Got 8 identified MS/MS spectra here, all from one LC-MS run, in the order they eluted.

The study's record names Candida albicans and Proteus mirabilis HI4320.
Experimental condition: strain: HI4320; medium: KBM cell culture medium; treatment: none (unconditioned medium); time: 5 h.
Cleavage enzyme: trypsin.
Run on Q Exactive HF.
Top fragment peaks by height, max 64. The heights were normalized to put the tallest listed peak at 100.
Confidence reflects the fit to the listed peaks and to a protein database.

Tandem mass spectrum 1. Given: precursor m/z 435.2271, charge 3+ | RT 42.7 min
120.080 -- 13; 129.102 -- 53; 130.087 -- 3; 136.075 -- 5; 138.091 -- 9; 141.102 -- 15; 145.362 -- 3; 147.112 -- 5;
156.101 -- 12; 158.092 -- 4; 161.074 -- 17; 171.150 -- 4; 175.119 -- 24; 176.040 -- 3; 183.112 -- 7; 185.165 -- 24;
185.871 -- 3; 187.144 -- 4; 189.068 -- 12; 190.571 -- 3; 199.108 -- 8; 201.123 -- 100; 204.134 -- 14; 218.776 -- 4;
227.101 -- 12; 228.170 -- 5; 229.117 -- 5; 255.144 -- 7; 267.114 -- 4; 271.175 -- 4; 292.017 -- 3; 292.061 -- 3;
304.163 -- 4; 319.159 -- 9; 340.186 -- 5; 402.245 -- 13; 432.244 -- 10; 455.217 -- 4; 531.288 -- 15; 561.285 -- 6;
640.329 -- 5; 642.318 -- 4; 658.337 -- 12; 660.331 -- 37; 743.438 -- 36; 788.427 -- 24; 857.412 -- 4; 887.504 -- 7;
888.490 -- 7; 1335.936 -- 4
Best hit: DLGMVKEENLR (near certain)
Mods: none
Error: -0.5 ppm
Share of listed intensity explained: 40%
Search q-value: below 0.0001
Peak annotations: 175.119 = y(1), 402.245 = y(3), 531.288 = y(4), 660.331 = y(5), 788.427 = y(6), 887.504 = y(7), 229.117 = b(2), 158.092 = y(1)-NH3, 271.175 = y(2)-NH3, 642.318 = y(5)-H2O, 201.123 = a(2)

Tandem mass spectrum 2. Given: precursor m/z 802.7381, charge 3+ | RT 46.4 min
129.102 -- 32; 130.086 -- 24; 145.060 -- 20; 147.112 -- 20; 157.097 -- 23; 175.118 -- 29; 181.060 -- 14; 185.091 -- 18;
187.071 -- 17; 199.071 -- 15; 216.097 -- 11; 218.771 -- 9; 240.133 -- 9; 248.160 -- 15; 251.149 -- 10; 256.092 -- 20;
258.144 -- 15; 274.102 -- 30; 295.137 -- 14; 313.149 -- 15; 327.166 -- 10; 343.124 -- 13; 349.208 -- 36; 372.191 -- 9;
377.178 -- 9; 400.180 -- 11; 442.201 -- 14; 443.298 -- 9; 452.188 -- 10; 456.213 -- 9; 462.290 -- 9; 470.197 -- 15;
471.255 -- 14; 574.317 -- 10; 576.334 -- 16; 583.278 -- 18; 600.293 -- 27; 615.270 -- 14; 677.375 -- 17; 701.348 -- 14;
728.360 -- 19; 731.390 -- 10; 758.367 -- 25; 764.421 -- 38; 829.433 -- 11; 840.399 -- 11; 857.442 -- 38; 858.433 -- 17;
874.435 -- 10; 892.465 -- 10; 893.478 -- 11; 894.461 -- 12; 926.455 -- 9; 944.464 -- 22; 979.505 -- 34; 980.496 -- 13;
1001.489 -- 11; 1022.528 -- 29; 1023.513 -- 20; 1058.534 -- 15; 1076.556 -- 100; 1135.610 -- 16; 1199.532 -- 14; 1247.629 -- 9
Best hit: KENVETGVSGESLPSQSTNITTK (near certain)
Mods: none
Error: +0.1 ppm
Share of listed intensity explained: 68%
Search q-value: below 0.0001
Peak annotations: 147.112 = y(1), 248.160 = y(2), 349.208 = y(3), 462.290 = y(4), 576.334 = y(5), 677.375 = y(6), 764.421 = y(7), 892.465 = y(8), 979.505 = y(9), 1076.556 = y(10), 258.144 = b(2), 372.191 = b(3), 471.255 = b(4), 600.293 = b(5), 701.348 = b(6), 758.367 = b(7), 857.442 = b(8), 944.464 = b(9), 1001.489 = b(10), 129.102 = y(1)-H2O, 130.086 = y(1)-NH3, 1058.534 = y(10)-H2O, 240.133 = b(2)-H2O, 583.278 = b(5)-NH3, 840.399 = b(8)-NH3, 926.455 = b(9)-H2O, 1199.532 = b(12)-H2O, 145.060 = SG internal, 157.097 = GV internal, 185.091 = PS internal, 187.071 = GE internal, 216.097 = SQ internal, 256.092 = SGE-H2O internal, 274.102 = SGE internal, 313.149 = PSQ internal, 400.180 = PSQS internal, 615.270 = PSQSTN internal

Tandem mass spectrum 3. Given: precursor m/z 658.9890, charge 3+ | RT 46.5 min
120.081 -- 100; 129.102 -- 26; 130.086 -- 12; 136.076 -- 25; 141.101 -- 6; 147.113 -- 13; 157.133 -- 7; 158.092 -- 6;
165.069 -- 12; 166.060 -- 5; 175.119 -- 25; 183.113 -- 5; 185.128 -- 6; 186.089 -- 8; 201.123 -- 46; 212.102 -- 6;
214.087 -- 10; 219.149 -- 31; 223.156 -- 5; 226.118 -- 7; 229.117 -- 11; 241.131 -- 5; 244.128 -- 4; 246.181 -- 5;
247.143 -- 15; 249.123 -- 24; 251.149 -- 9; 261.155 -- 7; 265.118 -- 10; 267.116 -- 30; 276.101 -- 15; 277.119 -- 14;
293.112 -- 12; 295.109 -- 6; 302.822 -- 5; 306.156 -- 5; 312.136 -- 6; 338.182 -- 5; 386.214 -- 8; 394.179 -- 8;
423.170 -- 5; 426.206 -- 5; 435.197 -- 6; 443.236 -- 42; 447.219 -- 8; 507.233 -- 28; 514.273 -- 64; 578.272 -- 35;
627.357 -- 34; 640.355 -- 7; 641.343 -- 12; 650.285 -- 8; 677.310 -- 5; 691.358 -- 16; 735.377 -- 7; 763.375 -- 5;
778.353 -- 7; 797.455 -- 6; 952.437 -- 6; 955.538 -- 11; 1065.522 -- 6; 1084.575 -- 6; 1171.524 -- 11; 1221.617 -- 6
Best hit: VFM(+15.99)QPAHEGTGIIAGGAM(+15.99)R (very likely)
Mods: oxidation on M3 and oxidation on M18
Error: +0.0 ppm
Share of listed intensity explained: 53%
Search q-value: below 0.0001
Peak annotations: 175.119 = y(1), 507.233 = y(5), 578.272 = y(6), 691.358 = y(7), 247.143 = b(2), 394.179 = b(3), 1171.524 = b(11), 763.375 = b(15)++, 158.092 = y(1)-NH3, 386.214 = y(4)-CH4SO, 443.236 = y(5)-CH4SO, 514.273 = y(6)-CH4SO, 627.357 = y(7)-CH4SO, 955.538 = y(11)-CH4SO, 1084.575 = y(12)-CH4SO, 219.149 = a(2), 276.101 = GAM(+15.99) internal, 306.156 = PAH internal, 423.170 = FM(+15.99)Q internal, 435.197 = PAHE internal, 120.081 = immonium F

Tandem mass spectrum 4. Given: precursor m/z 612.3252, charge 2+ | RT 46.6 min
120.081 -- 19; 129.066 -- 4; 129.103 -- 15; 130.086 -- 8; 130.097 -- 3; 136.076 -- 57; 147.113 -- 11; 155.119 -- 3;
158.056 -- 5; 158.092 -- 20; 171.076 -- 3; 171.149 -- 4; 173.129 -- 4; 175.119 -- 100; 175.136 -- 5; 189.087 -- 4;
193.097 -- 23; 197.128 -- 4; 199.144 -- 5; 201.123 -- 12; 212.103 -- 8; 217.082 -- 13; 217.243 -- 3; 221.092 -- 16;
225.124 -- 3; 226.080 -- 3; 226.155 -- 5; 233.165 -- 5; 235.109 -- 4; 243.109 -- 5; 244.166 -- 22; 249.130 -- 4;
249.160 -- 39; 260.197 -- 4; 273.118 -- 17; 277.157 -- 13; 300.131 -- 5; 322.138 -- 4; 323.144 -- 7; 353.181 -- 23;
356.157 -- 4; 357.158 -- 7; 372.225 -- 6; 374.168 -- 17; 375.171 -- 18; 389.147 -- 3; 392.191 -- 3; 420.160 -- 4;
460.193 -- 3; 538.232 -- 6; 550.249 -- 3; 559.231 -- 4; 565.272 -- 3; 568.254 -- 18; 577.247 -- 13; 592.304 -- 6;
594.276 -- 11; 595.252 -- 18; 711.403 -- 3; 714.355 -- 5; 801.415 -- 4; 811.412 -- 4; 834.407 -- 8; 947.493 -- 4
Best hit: YLINQGYGAPK (near certain)
Mods: none
Error: +1.0 ppm
Share of listed intensity explained: 29%
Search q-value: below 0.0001
Peak annotations: 147.113 = y(1), 244.166 = y(2), 372.225 = y(4), 592.304 = y(6), 834.407 = y(8), 947.493 = y(9), 277.157 = b(2), 129.103 = y(1)-H2O, 130.086 = y(1)-NH3, 226.155 = y(2)-H2O, 249.160 = a(2), 300.131 = NQG internal, 136.076 = immonium Y

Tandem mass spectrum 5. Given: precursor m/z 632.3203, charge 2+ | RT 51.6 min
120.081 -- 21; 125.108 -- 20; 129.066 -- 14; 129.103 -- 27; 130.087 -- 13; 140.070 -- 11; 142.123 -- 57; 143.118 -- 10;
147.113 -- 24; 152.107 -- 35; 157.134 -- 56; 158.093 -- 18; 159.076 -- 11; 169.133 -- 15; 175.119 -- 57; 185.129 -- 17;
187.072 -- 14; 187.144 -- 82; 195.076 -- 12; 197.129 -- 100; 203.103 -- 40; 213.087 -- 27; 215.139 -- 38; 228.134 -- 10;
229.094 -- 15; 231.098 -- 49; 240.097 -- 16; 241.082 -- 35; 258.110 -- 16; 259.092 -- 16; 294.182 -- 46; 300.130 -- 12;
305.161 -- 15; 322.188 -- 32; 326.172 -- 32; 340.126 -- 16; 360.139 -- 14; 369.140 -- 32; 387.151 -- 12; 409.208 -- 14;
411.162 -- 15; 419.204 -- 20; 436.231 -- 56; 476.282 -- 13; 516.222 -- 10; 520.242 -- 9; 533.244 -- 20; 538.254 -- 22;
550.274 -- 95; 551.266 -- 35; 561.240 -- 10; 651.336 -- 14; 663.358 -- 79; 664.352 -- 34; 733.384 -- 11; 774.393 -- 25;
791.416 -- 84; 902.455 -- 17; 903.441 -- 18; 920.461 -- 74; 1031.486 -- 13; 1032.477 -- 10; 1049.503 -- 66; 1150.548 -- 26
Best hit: LTEEQLNNFR (near certain)
Mods: none
Error: +0.4 ppm
Share of listed intensity explained: 68%
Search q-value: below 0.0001
Peak annotations: 175.119 = y(1), 322.188 = y(2), 436.231 = y(3), 550.274 = y(4), 663.358 = y(5), 791.416 = y(6), 920.461 = y(7), 1049.503 = y(8), 1150.548 = y(9), 215.139 = b(2), 158.093 = y(1)-NH3, 305.161 = y(2)-NH3, 419.204 = y(3)-NH3, 533.244 = y(4)-NH3, 774.393 = y(6)-NH3, 902.455 = y(7)-H2O, 903.441 = y(7)-NH3, 1031.486 = y(8)-H2O, 1032.477 = y(8)-NH3, 197.129 = b(2)-H2O, 326.172 = b(3)-H2O, 187.144 = a(2), 203.103 = TE-CO internal, 213.087 = TE-H2O internal, 228.134 = LN internal, 229.094 = NN internal, 231.098 = TE internal, 240.097 = EQ-H2O internal, 241.082 = EE-H2O internal, 258.110 = EQ internal, 259.092 = EE internal, 360.139 = TEE internal, 369.140 = EEQ-H2O internal, 387.151 = EEQ internal, 120.081 = immonium F

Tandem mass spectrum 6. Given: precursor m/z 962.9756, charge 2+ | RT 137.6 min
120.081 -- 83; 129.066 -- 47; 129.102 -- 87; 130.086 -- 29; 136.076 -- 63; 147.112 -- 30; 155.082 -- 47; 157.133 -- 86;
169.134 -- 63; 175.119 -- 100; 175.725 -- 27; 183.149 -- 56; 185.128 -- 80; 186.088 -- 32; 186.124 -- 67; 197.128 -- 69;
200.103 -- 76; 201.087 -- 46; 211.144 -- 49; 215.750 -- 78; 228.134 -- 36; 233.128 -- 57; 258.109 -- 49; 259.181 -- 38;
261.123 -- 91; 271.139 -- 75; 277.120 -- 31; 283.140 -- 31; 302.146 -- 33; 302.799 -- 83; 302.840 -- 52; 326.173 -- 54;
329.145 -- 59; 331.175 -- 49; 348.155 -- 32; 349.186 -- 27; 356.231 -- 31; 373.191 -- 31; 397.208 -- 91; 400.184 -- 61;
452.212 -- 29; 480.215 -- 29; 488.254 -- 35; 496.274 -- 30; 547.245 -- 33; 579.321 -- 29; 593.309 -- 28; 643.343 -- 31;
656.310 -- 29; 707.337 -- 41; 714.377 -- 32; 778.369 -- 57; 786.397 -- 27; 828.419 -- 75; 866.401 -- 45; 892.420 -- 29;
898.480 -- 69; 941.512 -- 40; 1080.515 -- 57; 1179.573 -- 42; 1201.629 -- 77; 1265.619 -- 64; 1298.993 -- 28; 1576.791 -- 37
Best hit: AIAGAEFPYINANIM(+15.99)DAK (very likely)
Mods: oxidation on M15
Error: -1.8 ppm
Share of listed intensity explained: 25%
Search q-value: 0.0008
Peak annotations: 147.112 = y(1), 480.215 = y(4), 707.337 = y(6), 778.369 = y(7), 892.420 = y(8), 1265.619 = y(11), 185.128 = b(2), 129.102 = y(1)-H2O, 130.086 = y(1)-NH3, 643.343 = y(6)-CH4SO, 714.377 = y(7)-CH4SO, 828.419 = y(8)-CH4SO, 157.133 = a(2), 120.081 = immonium F, 136.076 = immonium Y

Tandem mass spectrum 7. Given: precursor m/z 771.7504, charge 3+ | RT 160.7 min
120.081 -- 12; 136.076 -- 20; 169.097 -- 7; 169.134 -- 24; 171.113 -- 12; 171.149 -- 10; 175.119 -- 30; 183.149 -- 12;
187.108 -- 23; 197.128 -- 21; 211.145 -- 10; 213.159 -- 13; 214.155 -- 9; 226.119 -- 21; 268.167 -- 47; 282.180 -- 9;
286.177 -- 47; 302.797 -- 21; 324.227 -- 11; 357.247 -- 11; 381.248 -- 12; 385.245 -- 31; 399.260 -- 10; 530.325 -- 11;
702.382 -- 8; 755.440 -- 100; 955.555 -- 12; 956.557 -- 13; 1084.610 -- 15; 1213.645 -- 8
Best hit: VSVVIPVYNEEESLPQLLER (very likely)
Mods: none
Error: +1.3 ppm
Share of listed intensity explained: 82%
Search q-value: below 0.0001
Peak annotations: 175.119 = y(1), 530.325 = y(4), 755.440 = y(6), 955.555 = y(8), 1084.610 = y(9), 1213.645 = y(10), 187.108 = b(2), 286.177 = b(3), 385.245 = b(4), 169.097 = b(2)-H2O, 268.167 = b(3)-H2O, 357.247 = a(4), 169.134 = PV-CO internal, 183.149 = IP-CO internal, 197.128 = PV internal, 211.145 = IP internal, 213.159 = VI internal, 226.119 = PQ internal, 399.260 = SVVI internal, 136.076 = immonium Y, 956.557 = y(8) isotope

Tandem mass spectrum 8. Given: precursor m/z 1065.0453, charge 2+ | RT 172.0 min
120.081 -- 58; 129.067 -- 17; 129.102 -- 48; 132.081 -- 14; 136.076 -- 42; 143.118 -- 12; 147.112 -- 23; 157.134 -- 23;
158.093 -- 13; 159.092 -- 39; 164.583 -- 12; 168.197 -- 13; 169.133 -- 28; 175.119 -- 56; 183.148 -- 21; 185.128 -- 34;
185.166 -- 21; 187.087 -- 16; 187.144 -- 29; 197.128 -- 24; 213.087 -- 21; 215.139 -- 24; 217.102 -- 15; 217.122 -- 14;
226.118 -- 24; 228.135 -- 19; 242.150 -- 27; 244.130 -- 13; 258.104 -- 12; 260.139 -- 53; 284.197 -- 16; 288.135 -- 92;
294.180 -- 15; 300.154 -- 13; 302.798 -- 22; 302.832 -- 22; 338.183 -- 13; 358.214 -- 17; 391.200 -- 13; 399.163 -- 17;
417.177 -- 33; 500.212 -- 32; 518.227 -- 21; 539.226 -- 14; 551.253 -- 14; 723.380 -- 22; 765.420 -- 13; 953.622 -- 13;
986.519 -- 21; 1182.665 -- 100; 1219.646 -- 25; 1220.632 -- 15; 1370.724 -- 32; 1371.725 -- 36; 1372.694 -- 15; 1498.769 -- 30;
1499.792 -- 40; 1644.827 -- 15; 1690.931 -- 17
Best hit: TWETIQGMPVGELLNWVR (very likely)
Mods: none
Error: -0.7 ppm
Share of listed intensity explained: 37%
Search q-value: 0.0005
Peak annotations: 175.119 = y(1), 1182.665 = y(10), 1370.724 = y(12), 1498.769 = y(13), 288.135 = b(2), 417.177 = b(3), 518.227 = b(4), 158.093 = y(1)-NH3, 399.163 = b(3)-H2O, 500.212 = b(4)-H2O, 260.139 = a(2), 300.154 = GEL internal, 159.092 = immonium W, 1371.725 = y(12) isotope